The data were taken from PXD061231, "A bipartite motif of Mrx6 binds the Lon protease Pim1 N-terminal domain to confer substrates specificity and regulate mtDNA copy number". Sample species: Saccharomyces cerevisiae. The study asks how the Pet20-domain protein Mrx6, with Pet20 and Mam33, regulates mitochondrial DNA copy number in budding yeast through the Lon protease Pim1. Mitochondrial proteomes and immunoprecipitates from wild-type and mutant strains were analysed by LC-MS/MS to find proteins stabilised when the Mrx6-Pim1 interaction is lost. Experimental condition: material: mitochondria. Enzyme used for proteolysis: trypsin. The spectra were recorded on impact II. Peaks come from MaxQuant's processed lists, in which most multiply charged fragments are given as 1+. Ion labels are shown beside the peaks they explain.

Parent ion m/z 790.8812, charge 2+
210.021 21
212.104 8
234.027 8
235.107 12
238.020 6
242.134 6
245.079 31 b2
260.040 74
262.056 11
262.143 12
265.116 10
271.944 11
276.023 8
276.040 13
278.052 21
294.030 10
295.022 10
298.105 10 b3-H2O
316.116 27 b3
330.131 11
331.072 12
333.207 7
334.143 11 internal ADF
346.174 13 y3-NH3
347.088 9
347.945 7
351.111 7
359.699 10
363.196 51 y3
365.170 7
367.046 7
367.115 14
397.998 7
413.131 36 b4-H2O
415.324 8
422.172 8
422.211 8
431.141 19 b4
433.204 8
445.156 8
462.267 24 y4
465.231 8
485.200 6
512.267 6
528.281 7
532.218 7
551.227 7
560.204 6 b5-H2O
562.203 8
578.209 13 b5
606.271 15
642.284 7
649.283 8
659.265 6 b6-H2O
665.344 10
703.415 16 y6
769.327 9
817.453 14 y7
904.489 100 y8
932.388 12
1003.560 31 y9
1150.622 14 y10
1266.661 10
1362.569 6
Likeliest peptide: EDADFVSNQIVTSR, 99%
Formula: C66H105N19O26; Theoretical neutral mass: 1579.7478 Da; Mass error: +0.0 ppm; Share of listed intensity explained: 46%; Bonds covered: 9 of 13; Protein's organism: Saccharomyces cerevisiae; Precursor neutral mass: 1579.748 Da